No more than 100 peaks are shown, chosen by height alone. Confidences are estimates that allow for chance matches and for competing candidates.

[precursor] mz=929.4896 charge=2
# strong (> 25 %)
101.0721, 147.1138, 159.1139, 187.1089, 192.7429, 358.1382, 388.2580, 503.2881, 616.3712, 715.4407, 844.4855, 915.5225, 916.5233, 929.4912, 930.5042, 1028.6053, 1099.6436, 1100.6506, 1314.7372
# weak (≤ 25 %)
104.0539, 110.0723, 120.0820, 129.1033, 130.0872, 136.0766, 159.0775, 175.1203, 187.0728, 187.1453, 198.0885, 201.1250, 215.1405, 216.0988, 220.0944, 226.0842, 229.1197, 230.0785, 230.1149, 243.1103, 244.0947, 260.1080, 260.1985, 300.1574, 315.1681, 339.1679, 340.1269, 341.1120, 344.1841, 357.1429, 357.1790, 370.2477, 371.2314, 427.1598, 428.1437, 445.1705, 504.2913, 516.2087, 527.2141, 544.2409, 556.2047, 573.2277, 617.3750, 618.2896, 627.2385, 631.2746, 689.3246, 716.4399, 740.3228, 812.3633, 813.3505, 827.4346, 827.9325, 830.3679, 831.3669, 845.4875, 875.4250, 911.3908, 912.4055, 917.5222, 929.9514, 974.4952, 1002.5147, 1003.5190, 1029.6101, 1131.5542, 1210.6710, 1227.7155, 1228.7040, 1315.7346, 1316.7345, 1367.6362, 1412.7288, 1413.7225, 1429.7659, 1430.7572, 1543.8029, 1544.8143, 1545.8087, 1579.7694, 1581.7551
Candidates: {"SVQNDSQAIAEVLN(deam)QLK": 0.99}
Mods: deamidation on N14; Mass error: +9.0 ppm; Backbone bonds with an ion: 15 of 16; From protein: Desmoplakin (DSP, P15924); Residues: 711-727; Species: Homo sapiens; Observed mass: 1856.965 Da; Order taken from the database: S1-V2
Fragment ions:
m/z 915.5225: y8
m/z 503.2881: y4
m/z 159.1139: a2
m/z 616.3712: y5
m/z 101.0721: Q immonium
m/z 1099.6436: y10
m/z 1028.6053: y9
m/z 916.5233: y8 isotope
m/z 715.4407: y6
m/z 929.4912: p++
m/z 388.2580: y3
m/z 1314.7372: y12
m/z 844.4855: y7
m/z 187.1089: b2
m/z 1100.6506: y10 isotope
m/z 147.1138: y1
m/z 358.1382: internal-QND
m/z 1543.8029: y14
m/z 1029.6101: y9 isotope
m/z 1315.7346: y12 isotope
m/z 315.1681: b3
m/z 129.1033: y1-H2O
m/z 1544.8143: y14 isotope
m/z 1412.7288: y13-NH3
m/z 260.1985: y2
m/z 244.0947: internal-N(deam)Q
m/z 130.0872: y1-NH3
m/z 357.1790: internal-LN(deam)Q
m/z 243.1103: internal-QN
m/z 830.3679: b8
m/z 812.3633: b8-H2O
m/z 617.3750: y5 isotope
m/z 827.9325: y15-H2O++ isotope
m/z 201.1250: internal-EV-CO
m/z 504.2913: y4 isotope
m/z 544.2409: b5
m/z 1429.7659: y13
m/z 845.4875: y7 isotope
m/z 813.3505: b8-NH3
m/z 1430.7572: y13 isotope
m/z 917.5222: y8 2nd isotope
m/z 827.4346: y15-H2O++
m/z 198.0885: internal-SQ-H2O
m/z 445.1705: internal-QNDS
m/z 371.2314: y3-NH3
m/z 1413.7225: y13-NH3 isotope
m/z 216.0988: internal-SQ
m/z 716.4399: y6 isotope
m/z 300.1574: internal-AEV
m/z 1210.6710: y11-NH3
m/z 527.2141: b5-NH3
m/z 229.1197: internal-EV
m/z 230.0785: internal-ND
m/z 1545.8087: y14 2nd isotope
m/z 631.2746: b6
m/z 1581.7551: b15-NH3
m/z 1316.7345: y12 2nd isotope
m/z 831.3669: b8 isotope
m/z 370.2477: y3-H2O

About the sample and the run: The sample was prepared from Homo sapiens. Sample conditions: material: saliva; clinical group: healthy; fraction: 3. The enzyme used for digestion was trypsin. MS2 fragmentation method: HCD.